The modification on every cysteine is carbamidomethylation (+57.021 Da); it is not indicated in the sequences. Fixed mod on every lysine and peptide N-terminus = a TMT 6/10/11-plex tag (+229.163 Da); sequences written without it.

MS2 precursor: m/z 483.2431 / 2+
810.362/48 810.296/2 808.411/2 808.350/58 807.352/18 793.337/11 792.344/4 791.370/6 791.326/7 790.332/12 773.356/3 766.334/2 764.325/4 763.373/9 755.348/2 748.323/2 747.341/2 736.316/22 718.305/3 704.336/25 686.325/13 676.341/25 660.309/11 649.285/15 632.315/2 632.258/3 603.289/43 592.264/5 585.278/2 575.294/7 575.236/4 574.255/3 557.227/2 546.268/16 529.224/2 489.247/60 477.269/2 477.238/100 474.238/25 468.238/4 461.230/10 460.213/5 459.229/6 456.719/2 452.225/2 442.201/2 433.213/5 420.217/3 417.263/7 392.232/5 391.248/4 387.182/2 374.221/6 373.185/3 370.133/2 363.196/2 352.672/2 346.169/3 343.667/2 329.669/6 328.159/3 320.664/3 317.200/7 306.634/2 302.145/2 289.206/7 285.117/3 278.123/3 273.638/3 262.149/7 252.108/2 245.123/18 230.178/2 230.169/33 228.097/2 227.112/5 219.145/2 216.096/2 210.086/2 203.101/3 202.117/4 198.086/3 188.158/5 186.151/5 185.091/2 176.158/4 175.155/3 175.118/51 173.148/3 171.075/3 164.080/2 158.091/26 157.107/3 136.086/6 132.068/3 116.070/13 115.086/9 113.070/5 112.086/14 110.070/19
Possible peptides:
  SGDGGTSR (very strong, 99%)
Mods: only the fixed ones; Molecular formula: C34[13C]4H65N12[15N]O16; Precursor error: -6.2 ppm; Explained intensity: 58%
Annotation: imm. R-NH3 at 112.086, y1-H2O+ at 157.107, y1-NH3+ at 158.091, y1+ at 175.118, int. GGT-H2O at 198.086, int. GGT at 216.096, intact tag at 230.169, y2-NH3+ at 245.123, y2+ at 262.149, a1+ at 289.206, b1+ at 317.200, y3-NH3+ at 346.169, y3+ at 363.196, b2+ at 374.221, y4+ at 420.217, y5-H2O+ at 459.229, y5-NH3+ at 460.213, parent-H2O++ at 474.238, y5+ at 477.238, b3+ at 489.247, b4+ at 546.268, y6-H2O+ at 574.255, y6-NH3+ at 575.236, a5+ at 575.294, b5-H2O+ at 585.278, y6+ at 592.264, b5+ at 603.289, y7-NH3+ at 632.258, y7+ at 649.285, a6+ at 676.341, b6-H2O+ at 686.325, b6+ at 704.336, a7+ at 763.373, b7-H2O+ at 773.356, b7+ at 791.370

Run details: Digested with trypsin. Fragmentation was carried out by HCD.